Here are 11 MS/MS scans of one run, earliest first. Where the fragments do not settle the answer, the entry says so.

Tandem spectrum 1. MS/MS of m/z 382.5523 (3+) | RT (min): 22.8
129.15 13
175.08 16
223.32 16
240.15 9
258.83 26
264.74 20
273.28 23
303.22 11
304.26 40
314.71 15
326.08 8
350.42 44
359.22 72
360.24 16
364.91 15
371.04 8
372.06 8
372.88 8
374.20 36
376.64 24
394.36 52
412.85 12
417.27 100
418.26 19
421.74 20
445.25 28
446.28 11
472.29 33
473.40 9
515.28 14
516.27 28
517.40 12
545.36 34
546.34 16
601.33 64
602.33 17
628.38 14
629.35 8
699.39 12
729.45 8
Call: KADEALAAAQR via the M+2 peak (90%); else SRDLEKLER (5%)
The fragments do not clearly separate these candidates.
Modifications: none; Theoretical neutral mass: 1142.6044 Da; Backbone bonds with an ion: 6 of 10; Neutral mass: 1144.635 Da (M+2 peak)
Peaks accounted for (top candidate):
129.15 13 unassigned
175.08 16 y1
223.32 16 unassigned
240.15 9 unassigned
258.83 26 y5²⁺
264.74 20 unassigned
273.28 23 unassigned
303.22 11 y2
304.26 40 unassigned
314.71 15 b6²⁺
326.08 8 unassigned
350.42 44 b7²⁺
359.22 72 unassigned
360.24 16 unassigned
364.91 15 unassigned
371.04 8 unassigned
372.06 8 unassigned
372.88 8 unassigned
374.20 36 y3
376.64 24 unassigned
394.36 52 unassigned
412.85 12 unassigned
417.27 100 unassigned
418.26 19 unassigned
421.74 20 unassigned
445.25 28 y4
446.28 11 y4 iso1
472.29 33 unassigned
473.40 9 unassigned
515.28 14 b5
516.27 28 y5
517.40 12 y5 iso1
545.36 34 unassigned
546.34 16 unassigned
601.33 64 unassigned
602.33 17 unassigned
628.38 14 b6
629.35 8 unassigned
699.39 12 b7
729.45 8 unassigned

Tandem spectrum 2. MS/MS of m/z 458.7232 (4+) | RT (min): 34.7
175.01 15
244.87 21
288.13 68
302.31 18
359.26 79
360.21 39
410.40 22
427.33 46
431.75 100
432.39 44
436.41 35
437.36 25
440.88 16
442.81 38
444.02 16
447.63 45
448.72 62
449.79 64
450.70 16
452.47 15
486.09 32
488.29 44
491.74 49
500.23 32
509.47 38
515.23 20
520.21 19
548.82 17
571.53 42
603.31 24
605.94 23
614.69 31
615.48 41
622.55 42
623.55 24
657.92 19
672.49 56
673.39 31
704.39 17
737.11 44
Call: FEQHHGIEYSDEALR via the M+1 peak (99%)
Modifications: none; Theoretical neutral mass: 1829.8333 Da; Backbone bonds with an ion: 7 of 14; Neutral mass: 1830.864 Da (M+1 peak)
Peaks accounted for:
175.01 15 y1
244.87 21 y4²⁺
288.13 68 y2
302.31 18 y5²⁺
359.26 79 y3
360.21 39 unassigned
410.40 22 b10³⁺
427.33 46 y7²⁺
431.75 100 unassigned
432.39 44 unassigned
436.41 35 unassigned
437.36 25 unassigned
440.88 16 unassigned
442.81 38 unassigned
444.02 16 unassigned
447.63 45 unassigned
448.72 62 b11³⁺
449.79 64 unassigned
450.70 16 unassigned
452.47 15 unassigned
486.09 32 unassigned
488.29 44 y4
491.74 49 y8²⁺ or b12³⁺
500.23 32 unassigned
509.47 38 unassigned
515.23 20 b13³⁺
520.21 19 unassigned
548.82 17 unassigned
571.53 42 b9²⁺
603.31 24 y5
605.94 23 b10-H2O²⁺
614.69 31 b10²⁺
615.48 41 unassigned
622.55 42 unassigned
623.55 24 unassigned
657.92 19 unassigned
672.49 56 b11²⁺
673.39 31 unassigned
704.39 17 unassigned
737.11 44 b12²⁺

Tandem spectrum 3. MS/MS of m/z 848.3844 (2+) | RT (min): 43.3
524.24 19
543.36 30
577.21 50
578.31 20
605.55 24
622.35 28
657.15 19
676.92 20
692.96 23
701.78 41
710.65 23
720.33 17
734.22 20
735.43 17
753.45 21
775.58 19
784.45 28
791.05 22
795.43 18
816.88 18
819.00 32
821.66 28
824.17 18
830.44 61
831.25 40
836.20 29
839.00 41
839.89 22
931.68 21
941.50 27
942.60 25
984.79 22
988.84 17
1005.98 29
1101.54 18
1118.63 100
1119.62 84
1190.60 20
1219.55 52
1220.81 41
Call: GFAAETPEQAAEAC[Carbamidomethyl]DK via the M+1 peak (75%)
Neutral mass: 1694.754 Da (M+1 peak)
Peaks accounted for:
524.24 19 unassigned
543.36 30 unassigned
577.21 50 b6
578.31 20 b6 iso1
605.55 24 unassigned
622.35 28 y5
657.15 19 unassigned
676.92 20 unassigned
692.96 23 unassigned
701.78 41 unassigned
710.65 23 y13²⁺
720.33 17 unassigned
734.22 20 unassigned
735.43 17 unassigned
753.45 21 unassigned
775.58 19 unassigned
784.45 28 unassigned
791.05 22 unassigned
795.43 18 unassigned
816.88 18 unassigned
819.00 32 unassigned
821.66 28 unassigned
824.17 18 unassigned
830.44 61 unassigned
831.25 40 unassigned
836.20 29 unassigned
839.00 41 prec-H2O²⁺
839.89 22 unassigned
931.68 21 unassigned
941.50 27 unassigned
942.60 25 unassigned
984.79 22 unassigned
988.84 17 unassigned
1005.98 29 unassigned
1101.54 18 y10-NH3
1118.63 100 y10
1119.62 84 y10 iso1
1190.60 20 unassigned
1219.55 52 y11
1220.81 41 unassigned

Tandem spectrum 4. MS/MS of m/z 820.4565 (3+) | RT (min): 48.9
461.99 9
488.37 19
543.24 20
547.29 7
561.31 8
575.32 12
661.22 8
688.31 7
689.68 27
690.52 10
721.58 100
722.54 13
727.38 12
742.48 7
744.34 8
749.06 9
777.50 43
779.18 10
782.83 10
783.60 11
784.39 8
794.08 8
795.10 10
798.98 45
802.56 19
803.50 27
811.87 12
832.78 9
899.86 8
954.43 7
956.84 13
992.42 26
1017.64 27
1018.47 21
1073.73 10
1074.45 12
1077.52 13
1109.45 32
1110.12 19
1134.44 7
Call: IKAYANAAVDPAIM[Oxidation]GIGPVSATRR via the M+1 peak (85%)
Modifications: oxidation on M14; Theoretical neutral mass: 2457.3162 Da; Backbone bonds with an ion: 9 of 23; Neutral mass: 2458.348 Da (M+1 peak)
Peaks accounted for:
461.99 9 unassigned
488.37 19 unassigned
543.24 20 unassigned
547.29 7 unassigned
561.31 8 unassigned
575.32 12 unassigned
661.22 8 unassigned
688.31 7 unassigned
689.68 27 y6
690.52 10 y6 iso1
721.58 100 y14²⁺
722.54 13 unassigned
727.38 12 unassigned
742.48 7 unassigned
744.34 8 unassigned
749.06 9 unassigned
777.50 43 unassigned
779.18 10 y15²⁺
782.83 10 y23³⁺
783.60 11 unassigned
784.39 8 unassigned
794.08 8 unassigned
795.10 10 unassigned
798.98 45 unassigned
802.56 19 unassigned
803.50 27 b8
811.87 12 unassigned
832.78 9 unassigned
899.86 8 y18²⁺
954.43 7 unassigned
956.84 13 y9 or y19²⁺
992.42 26 y20²⁺
1017.64 27 b10
1018.47 21 b10 iso1
1073.73 10 y21²⁺
1074.45 12 unassigned
1077.52 13 unassigned
1109.45 32 y22²⁺
1110.12 19 unassigned
1134.44 7 unassigned

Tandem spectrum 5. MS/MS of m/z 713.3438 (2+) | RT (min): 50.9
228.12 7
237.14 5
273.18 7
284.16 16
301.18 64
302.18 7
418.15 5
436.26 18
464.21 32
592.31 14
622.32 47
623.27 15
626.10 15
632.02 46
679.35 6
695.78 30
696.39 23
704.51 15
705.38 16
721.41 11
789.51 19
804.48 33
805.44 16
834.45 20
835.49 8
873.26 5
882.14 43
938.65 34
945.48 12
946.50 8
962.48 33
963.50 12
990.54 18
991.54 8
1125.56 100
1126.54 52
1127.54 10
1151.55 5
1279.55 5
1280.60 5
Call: YHYQLVWC[Carbamidomethyl]Q[Deamidated]K (98%)
Modifications: carbamidomethylation on C8 and deamidation on Q9; Theoretical neutral mass: 1424.6547 Da; Precursor error: +12.9 ppm; Backbone bonds with an ion: 8 of 9; Neutral mass: 1424.673 Da
Peaks accounted for:
228.12 7 unassigned
237.14 5 unassigned
273.18 7 a2
284.16 16 b2-NH3
301.18 64 b2
302.18 7 unassigned
418.15 5 y3-H2O
436.26 18 y3 or a3
464.21 32 b3
592.31 14 b4
622.32 47 y4
623.27 15 y4 iso1
626.10 15 unassigned
632.02 46 y9²⁺
679.35 6 unassigned
695.78 30 unassigned
696.39 23 unassigned
704.51 15 prec-H2O²⁺
705.38 16 b5
721.41 11 y5
789.51 19 unassigned
804.48 33 b6
805.44 16 b6 iso1
834.45 20 y6
835.49 8 y6 iso1
873.26 5 unassigned
882.14 43 unassigned
938.65 34 unassigned
945.48 12 y7-NH3
946.50 8 y7-NH3 iso1
962.48 33 y7
963.50 12 y7 iso1
990.54 18 b7
991.54 8 b7 iso1
1125.56 100 y8
1126.54 52 y8 iso1
1127.54 10 unassigned
1151.55 5 unassigned
1279.55 5 b9
1280.60 5 b9 iso1

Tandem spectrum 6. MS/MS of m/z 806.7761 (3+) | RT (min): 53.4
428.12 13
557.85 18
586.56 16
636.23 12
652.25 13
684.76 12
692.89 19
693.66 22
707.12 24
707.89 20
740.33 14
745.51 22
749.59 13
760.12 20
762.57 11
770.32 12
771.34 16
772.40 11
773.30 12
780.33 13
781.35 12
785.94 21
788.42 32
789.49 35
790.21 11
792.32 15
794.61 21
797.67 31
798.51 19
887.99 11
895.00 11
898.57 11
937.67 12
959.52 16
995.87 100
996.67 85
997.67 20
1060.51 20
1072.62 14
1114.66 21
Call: SPDKPVGSFLFAGPTGVGKTEVAR via the M+1 peak (60%)
Neutral mass: 2417.306 Da (M+1 peak)
Peaks accounted for:
428.12 13 b4
557.85 18 y11²⁺
586.56 16 y12²⁺
636.23 12 unassigned
652.25 13 b13²⁺
684.76 12 unassigned
692.89 19 unassigned
693.66 22 unassigned
707.12 24 unassigned
707.89 20 unassigned
740.33 14 unassigned
745.51 22 unassigned
749.59 13 unassigned
760.12 20 unassigned
762.57 11 unassigned
770.32 12 unassigned
771.34 16 unassigned
772.40 11 unassigned
773.30 12 unassigned
780.33 13 b16²⁺
781.35 12 unassigned
785.94 21 unassigned
788.42 32 unassigned
789.49 35 unassigned
790.21 11 unassigned
792.32 15 unassigned
794.61 21 unassigned
797.67 31 unassigned
798.51 19 unassigned
887.99 11 unassigned
895.00 11 unassigned
898.57 11 y9-H2O or b9-NH3
937.67 12 unassigned
959.52 16 unassigned
995.87 100 y20²⁺
996.67 85 unassigned
997.67 20 unassigned
1060.51 20 unassigned
1072.62 14 unassigned
1114.66 21 y11

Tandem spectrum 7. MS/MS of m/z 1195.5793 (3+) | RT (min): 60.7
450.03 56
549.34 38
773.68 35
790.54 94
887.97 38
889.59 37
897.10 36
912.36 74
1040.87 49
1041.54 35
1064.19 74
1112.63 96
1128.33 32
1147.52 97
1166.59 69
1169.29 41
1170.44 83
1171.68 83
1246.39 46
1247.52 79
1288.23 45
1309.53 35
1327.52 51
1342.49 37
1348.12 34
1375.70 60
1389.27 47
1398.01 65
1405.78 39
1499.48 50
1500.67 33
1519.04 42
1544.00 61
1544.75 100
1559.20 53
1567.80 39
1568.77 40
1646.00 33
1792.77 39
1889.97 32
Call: LRDDSPEVQSAQSSYEM[Oxidation]TPAEVEEVQLVSSTR via the M+1 peak (90%)
Modifications: oxidation on M17; Theoretical neutral mass: 3582.6632 Da; Backbone bonds with an ion: 11 of 31; Neutral mass: 3583.716 Da (M+1 peak)
Peaks accounted for:
450.03 56 y4
549.34 38 y5
773.68 35 unassigned
790.54 94 y7
887.97 38 unassigned
889.59 37 y8
897.10 36 b16²⁺
912.36 74 b8
1040.87 49 unassigned
1041.54 35 unassigned
1064.19 74 unassigned
1112.63 96 unassigned
1128.33 32 unassigned
1147.52 97 y10
1166.59 69 unassigned
1169.29 41 b21²⁺
1170.44 83 unassigned
1171.68 83 unassigned
1246.39 46 y11
1247.52 79 unassigned
1288.23 45 unassigned
1309.53 35 unassigned
1327.52 51 unassigned
1342.49 37 unassigned
1348.12 34 b24²⁺
1375.70 60 y12
1389.27 47 unassigned
1398.01 65 b25²⁺
1405.78 39 unassigned
1499.48 50 y27²⁺
1500.67 33 unassigned
1519.04 42 unassigned
1544.00 61 y14
1544.75 100 unassigned
1559.20 53 unassigned
1567.80 39 b28²⁺
1568.77 40 unassigned
1646.00 33 unassigned
1792.77 39 b16
1889.97 32 unassigned

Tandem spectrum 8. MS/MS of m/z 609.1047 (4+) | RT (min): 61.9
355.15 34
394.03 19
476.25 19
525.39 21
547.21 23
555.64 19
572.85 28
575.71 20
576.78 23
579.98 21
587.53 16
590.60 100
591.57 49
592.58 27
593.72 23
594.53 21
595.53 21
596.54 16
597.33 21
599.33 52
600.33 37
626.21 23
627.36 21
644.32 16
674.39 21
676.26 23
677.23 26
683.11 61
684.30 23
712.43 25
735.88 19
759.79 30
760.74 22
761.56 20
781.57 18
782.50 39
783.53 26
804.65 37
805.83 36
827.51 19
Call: GVAAGDQLISGVNAPIKAGNTLPLR via the M+1 peak (90%)
Modifications: none; Theoretical neutral mass: 2431.3547 Da; Backbone bonds with an ion: 6 of 24; Neutral mass: 2432.390 Da (M+1 peak)
Peaks accounted for:
355.15 34 unassigned
394.03 19 unassigned
476.25 19 unassigned
525.39 21 unassigned
547.21 23 unassigned
555.64 19 unassigned
572.85 28 unassigned
575.71 20 unassigned
576.78 23 unassigned
579.98 21 unassigned
587.53 16 unassigned
590.60 100 y11²⁺
591.57 49 unassigned
592.58 27 unassigned
593.72 23 unassigned
594.53 21 unassigned
595.53 21 unassigned
596.54 16 unassigned
597.33 21 unassigned
599.33 52 y5 or b7
600.33 37 unassigned
626.21 23 y12²⁺
627.36 21 unassigned
644.32 16 unassigned
674.39 21 unassigned
676.26 23 unassigned
677.23 26 unassigned
683.11 61 y13²⁺
684.30 23 unassigned
712.43 25 b8
735.88 19 unassigned
759.79 30 y23³⁺
760.74 22 unassigned
761.56 20 unassigned
781.57 18 unassigned
782.50 39 unassigned
783.53 26 unassigned
804.65 37 y16²⁺
805.83 36 unassigned
827.51 19 unassigned

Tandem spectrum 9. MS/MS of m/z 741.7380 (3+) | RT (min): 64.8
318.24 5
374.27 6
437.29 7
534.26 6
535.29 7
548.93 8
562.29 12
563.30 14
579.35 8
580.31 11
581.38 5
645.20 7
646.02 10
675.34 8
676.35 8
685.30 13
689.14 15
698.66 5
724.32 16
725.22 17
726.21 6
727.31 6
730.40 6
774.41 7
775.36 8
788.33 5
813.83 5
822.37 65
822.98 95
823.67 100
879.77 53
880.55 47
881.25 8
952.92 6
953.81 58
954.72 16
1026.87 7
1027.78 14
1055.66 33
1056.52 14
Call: IGFFNPVASGSEVKLSVDQAR via the M+2 peak (80%)
Neutral mass: 2222.192 Da (M+2 peak)
Peaks accounted for:
318.24 5 b3
374.27 6 y3
437.29 7 a4
534.26 6 unassigned
535.29 7 unassigned
548.93 8 unassigned
562.29 12 b5-NH3
563.30 14 unassigned
579.35 8 b5
580.31 11 unassigned
581.38 5 unassigned
645.20 7 unassigned
646.02 10 unassigned
675.34 8 y6
676.35 8 unassigned
685.30 13 unassigned
689.14 15 unassigned
698.66 5 unassigned
724.32 16 y14²⁺
725.22 17 unassigned
726.21 6 unassigned
727.31 6 unassigned
730.40 6 unassigned
774.41 7 unassigned
775.36 8 b7
788.33 5 y7
813.83 5 unassigned
822.37 65 y16²⁺
822.98 95 unassigned
823.67 100 unassigned
879.77 53 unassigned
880.55 47 unassigned
881.25 8 unassigned
952.92 6 unassigned
953.81 58 unassigned
954.72 16 unassigned
1026.87 7 unassigned
1027.78 14 unassigned
1055.66 33 unassigned
1056.52 14 unassigned

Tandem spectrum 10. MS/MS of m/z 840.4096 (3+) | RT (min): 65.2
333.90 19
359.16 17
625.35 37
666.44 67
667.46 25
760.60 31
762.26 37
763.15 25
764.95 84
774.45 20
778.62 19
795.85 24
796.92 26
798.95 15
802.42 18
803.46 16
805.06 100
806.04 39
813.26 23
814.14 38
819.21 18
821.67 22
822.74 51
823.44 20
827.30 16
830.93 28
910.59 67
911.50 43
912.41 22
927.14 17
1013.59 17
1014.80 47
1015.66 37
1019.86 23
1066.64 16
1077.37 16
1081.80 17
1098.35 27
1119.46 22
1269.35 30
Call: DMDQPYVHAPDPNQPFPPLPSR via the M+1 peak (90%)
Modifications: none; Theoretical neutral mass: 2517.1747 Da; Backbone bonds with an ion: 5 of 21; Neutral mass: 2518.207 Da (M+1 peak)
Peaks accounted for:
333.90 19 y6²⁺ or a3
359.16 17 y3
625.35 37 y11²⁺
666.44 67 y6
667.46 25 y6 iso1
760.60 31 unassigned
762.26 37 unassigned
763.15 25 unassigned
764.95 84 unassigned
774.45 20 unassigned
778.62 19 unassigned
795.85 24 b14-H2O²⁺ or y21-H2O³⁺
796.92 26 unassigned
798.95 15 unassigned
802.42 18 unassigned
803.46 16 unassigned
805.06 100 b14²⁺
806.04 39 unassigned
813.26 23 y7
814.14 38 unassigned
819.21 18 unassigned
821.67 22 unassigned
822.74 51 unassigned
823.44 20 unassigned
827.30 16 unassigned
830.93 28 unassigned
910.59 67 y8
911.50 43 y8 iso1
912.41 22 unassigned
927.14 17 b16²⁺
1013.59 17 unassigned
1014.80 47 y18²⁺ or b18-H2O²⁺
1015.66 37 unassigned
1019.86 23 unassigned
1066.64 16 unassigned
1077.37 16 unassigned
1081.80 17 unassigned
1098.35 27 unassigned
1119.46 22 unassigned
1269.35 30 b11

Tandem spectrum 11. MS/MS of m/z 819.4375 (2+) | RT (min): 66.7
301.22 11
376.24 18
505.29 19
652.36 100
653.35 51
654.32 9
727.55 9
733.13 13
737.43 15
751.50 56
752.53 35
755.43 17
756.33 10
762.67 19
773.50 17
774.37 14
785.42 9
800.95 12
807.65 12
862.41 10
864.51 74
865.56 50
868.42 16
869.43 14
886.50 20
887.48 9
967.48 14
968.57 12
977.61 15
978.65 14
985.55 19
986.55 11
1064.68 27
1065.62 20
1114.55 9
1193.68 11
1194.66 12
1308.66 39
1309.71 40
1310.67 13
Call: TAGVDESILVFEGTAK via the M+1 peak (99%)
Modifications: none; Theoretical neutral mass: 1635.8356 Da; Backbone bonds with an ion: 10 of 15; Neutral mass: 1636.860 Da (M+1 peak)
Peaks accounted for:
301.22 11 a4 or y3-H2O
376.24 18 y4
505.29 19 y5
652.36 100 y6
653.35 51 y6 iso1
654.32 9 unassigned
727.55 9 unassigned
733.13 13 y14²⁺
737.43 15 unassigned
751.50 56 y7
752.53 35 y7 iso1
755.43 17 b8-H2O
756.33 10 b8-H2O iso1
762.67 19 unassigned
773.50 17 b8
774.37 14 unassigned
785.42 9 unassigned
800.95 12 unassigned
807.65 12 unassigned
862.41 10 unassigned
864.51 74 y8
865.56 50 y8 iso1
868.42 16 b9-H2O
869.43 14 unassigned
886.50 20 b9
887.48 9 b9 iso1
967.48 14 b10-H2O
968.57 12 unassigned
977.61 15 y9
978.65 14 unassigned
985.55 19 b10
986.55 11 b10 iso1
1064.68 27 y10
1065.62 20 y10 iso1
1114.55 9 b11-H2O
1193.68 11 y11
1194.66 12 unassigned
1308.66 39 y12
1309.71 40 y12 iso1
1310.67 13 unassigned

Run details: Sample details: organism: Azotobacter chroococcum; strain: NCIMB 8003; material: cells. The digesting enzyme was trypsin. Which instrument and fragmentation? Orbitrap Fusion and CID. Fragment masses are of low resolution, good to about 0.5 m/z.